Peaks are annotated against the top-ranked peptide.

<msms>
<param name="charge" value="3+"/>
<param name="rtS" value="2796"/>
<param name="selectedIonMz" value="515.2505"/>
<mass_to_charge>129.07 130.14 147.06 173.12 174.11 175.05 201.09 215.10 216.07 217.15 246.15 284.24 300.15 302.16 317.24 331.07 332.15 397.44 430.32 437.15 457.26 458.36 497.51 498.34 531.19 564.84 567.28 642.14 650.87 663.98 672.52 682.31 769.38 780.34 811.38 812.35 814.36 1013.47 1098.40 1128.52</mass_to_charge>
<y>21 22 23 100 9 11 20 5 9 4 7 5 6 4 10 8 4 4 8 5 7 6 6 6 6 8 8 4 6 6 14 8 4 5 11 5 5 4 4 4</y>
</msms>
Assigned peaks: y1 +R 175.05, y2 +A 246.15, y3 +A 317.24, y4 +I 430.32, y7 +GKG 672.52, b2 +DG 173.12, b3 +E 302.16, b4 2+ or y4 2+ 216.07
Top candidate: DGEEPTNEGKGIAAR
ID confidence: secure
Competing matches: none found
Modified residues: none
Error: +1.5 ppm
Explained intensity: 40%
Backbone bonds with an ion: 7 of 14
Order not shown by the fragments: D1-G2, E4-E8, G9-G11

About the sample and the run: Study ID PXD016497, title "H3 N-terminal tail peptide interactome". The sample comes from Xenopus laevis. Conditions of this sample: material: egg extract; extract: biotinylated H3.3 N-terminal tail peptide pull-down, streptavidin beads. Peptides were generated by digestion with trypsin. For these measurements the instrument was Orbitrap Fusion and fragmentation was done by HCD. Low-resolution MS/MS; allow 0.5 m/z on fragment masses.